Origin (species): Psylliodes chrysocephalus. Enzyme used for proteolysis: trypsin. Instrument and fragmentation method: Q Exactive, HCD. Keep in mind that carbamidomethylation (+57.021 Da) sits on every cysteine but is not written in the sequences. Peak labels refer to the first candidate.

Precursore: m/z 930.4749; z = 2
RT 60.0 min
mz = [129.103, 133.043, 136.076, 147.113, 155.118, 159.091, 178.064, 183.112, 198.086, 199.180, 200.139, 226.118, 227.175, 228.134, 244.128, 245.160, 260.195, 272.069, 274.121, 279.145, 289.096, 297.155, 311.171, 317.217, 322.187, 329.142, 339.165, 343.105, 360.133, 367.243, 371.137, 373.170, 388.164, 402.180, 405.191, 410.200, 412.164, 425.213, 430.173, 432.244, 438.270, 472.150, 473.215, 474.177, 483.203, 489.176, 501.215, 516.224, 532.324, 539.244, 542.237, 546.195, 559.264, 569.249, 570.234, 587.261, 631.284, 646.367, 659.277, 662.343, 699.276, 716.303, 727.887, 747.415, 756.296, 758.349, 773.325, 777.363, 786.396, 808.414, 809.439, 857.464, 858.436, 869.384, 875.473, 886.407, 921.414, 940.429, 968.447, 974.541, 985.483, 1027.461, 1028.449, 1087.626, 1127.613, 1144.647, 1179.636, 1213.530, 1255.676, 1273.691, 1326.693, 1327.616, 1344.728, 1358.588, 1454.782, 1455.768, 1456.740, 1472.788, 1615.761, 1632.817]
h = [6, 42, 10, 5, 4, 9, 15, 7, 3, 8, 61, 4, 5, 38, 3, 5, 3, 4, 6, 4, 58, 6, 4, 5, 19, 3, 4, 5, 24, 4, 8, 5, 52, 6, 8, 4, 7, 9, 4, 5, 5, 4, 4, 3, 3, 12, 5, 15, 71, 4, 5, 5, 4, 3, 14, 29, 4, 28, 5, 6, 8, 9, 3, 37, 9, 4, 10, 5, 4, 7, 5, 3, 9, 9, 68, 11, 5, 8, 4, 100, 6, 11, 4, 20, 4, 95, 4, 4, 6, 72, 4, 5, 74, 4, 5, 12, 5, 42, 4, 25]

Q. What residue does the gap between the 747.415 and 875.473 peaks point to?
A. The residue matching the gap of 128.058 is glutamine (Q), residue mass 128.059.

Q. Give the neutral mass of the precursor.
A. With 1.00728 as the proton mass, (m/z − 1.00728) × 2 = 1858.935 Da.

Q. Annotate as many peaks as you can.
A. y2 +RF (322.187), y4 +PL (532.324), y5 +N (646.367), y6 +T (747.415), y7 +Q (875.473), y8 +V (974.541), y9 +I (1087.626), y10 +G (1144.647), y11 +E (1273.691), y12 +A (1344.728), y13 +Q (1472.788), y14 +C (1632.817), b2 +NL (228.134), b3 +C (388.164), b4 +Q (516.224), b5 +A (587.261), b6 +E (716.303), b7 +G (773.325), b8 +I (886.407), b9 +V (985.483), y7-H2O (857.464), y10-NH3 (1127.613), y11-H2O (1255.676), y13-H2O (1454.782), y13-NH3 (1455.768), y13-H2O(2+) (727.887), b3-NH3 (371.137), b5-H2O (569.249), b5-NH3 (570.234), b6-NH3 (699.276), b7-NH3 (756.296), b8-NH3 (869.384), b9-NH3 (968.447), a2 (200.139), a5 (559.264), internal-LC (274.121), internal-CQ (289.096), internal-CQA (360.133), internal-PLR (367.243), internal-LCQ (402.180), internal-LCQA (473.215), internal-CQAE (489.176), immonium C(cam) (133.043)

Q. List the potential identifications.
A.
1) NLCQAEGIVQTNPLRF 99%

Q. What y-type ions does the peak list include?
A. y2, y4, y5, y6, y7, y8, y9, y10, y11, y12, y13 and y14.